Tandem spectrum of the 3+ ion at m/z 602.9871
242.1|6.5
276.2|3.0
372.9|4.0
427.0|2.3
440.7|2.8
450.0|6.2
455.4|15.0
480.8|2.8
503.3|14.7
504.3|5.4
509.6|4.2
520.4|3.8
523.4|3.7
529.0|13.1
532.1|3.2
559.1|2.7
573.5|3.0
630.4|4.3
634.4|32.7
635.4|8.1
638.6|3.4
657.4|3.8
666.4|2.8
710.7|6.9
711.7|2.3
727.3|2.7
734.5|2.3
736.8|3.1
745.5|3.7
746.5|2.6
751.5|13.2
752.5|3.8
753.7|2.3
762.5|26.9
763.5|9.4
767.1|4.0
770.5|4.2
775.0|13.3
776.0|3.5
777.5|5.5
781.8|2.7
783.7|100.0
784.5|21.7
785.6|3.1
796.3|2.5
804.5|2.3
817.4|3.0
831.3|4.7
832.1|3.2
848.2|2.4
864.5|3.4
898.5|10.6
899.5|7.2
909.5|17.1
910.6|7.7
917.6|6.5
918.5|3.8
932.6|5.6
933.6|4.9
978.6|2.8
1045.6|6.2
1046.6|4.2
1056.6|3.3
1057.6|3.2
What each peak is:
- 503.3: y4
- 634.4: y5 +M
- 762.5: y6 +Q
- 909.5: y7 +F
- 455.4: y7^2
- 1056.6: y8 +F
- 529.0: y8^2
- 783.7: y13^2
- 751.5: b7
- 898.5: b8 +F
- 1045.6: b9 +F
- 504.3: y4 iso1
- 635.4: y5 iso1
- 752.5: b7 iso1
- 763.5: y6 iso1
- 899.5: b8 iso1
- 910.6: y7 iso1
- 1046.6: b9 iso1
Proposed peptide: IKPPDSLFFQMDQIK (99%)
PTMs: none
Elemental formula: C84H131N19O23S
Precursor mass error: +0.5 ppm
Protein match: 5'-3' exonuclease (polA, Q5ZZV9)
Organism: Mesomycoplasma hyopneumoniae
Neutral mass: 1805.939 Da
Residues the ladder does not order: I1-K2, P3-L7, D12-K15

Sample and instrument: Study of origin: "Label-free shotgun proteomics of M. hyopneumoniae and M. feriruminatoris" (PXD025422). Species in the dataset: Mesomycoplasma hyopneumoniae 232 and Mycoplasma feriruminatoris. The sample: strain: 232; material: cells; medium: Hayflick medium without glucose with 0.5% sodium pyruvate; time: 48 h growth. Cleaved with trypsin. Spectra from LTQ Orbitrap Velos, fragmentation method CID. MS2 resolution: low (0.5 m/z tolerance).